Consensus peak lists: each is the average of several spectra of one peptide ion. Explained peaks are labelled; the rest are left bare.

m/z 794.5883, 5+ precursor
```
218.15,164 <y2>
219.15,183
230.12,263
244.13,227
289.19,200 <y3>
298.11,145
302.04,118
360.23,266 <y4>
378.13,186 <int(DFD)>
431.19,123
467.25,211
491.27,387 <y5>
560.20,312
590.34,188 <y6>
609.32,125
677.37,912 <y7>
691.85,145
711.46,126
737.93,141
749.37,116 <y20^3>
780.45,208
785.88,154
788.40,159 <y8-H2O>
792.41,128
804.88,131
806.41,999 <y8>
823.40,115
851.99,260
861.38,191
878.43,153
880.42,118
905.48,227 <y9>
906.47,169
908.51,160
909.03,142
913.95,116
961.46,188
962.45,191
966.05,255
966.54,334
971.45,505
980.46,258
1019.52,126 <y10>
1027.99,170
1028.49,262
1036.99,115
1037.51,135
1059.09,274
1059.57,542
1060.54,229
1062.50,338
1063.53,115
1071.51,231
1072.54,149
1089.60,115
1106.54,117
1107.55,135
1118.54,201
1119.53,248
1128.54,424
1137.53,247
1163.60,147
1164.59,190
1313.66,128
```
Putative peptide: SEALAYREADFDILEWRVDHFADLSNVESVMAAAK [probable, 90%]
Modifications: none | Molecular formula: C176H266N46O57S | Calculated mass: 3967.9051 Da | Matched intensity: 27% | Residues whose order the peaks leave open: S1-E15, W16-S25, A34-K35

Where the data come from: The sample derives from Escherichia coli. The peptide ions were fragmented by HCD.